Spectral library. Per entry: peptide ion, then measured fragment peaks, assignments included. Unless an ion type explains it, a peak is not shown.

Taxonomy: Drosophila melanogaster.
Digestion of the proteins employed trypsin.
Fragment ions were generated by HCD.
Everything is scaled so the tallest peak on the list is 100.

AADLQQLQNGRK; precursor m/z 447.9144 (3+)
101.07:37 <Q immonium>,115.09:100 <a2>,129.10:54 <y1-H2O>,130.09:25 <y1-NH3>,143.08:66 <b2>,147.11:49 <y1>,240.10:12 <b3-H2O>,258.11:25 <b3>,303.22:46 <y2>,357.18:13 <int. DLQ>,
360.24:13 <y3>,474.28:32 <y4>,477.76:25 <y8-NH3^2>,486.28:12 <y8^2>,542.82:23 <y9^2>,585.31:13 <y5-NH3>,600.33:23 <y10^2>,602.34:44 <y5>,635.85:17 <y11^2>,715.43:45 <y6>,
826.46:11 <y7-NH3>,843.48:56 <y7>,971.54:16 <y8>
Confidence in the match: 99%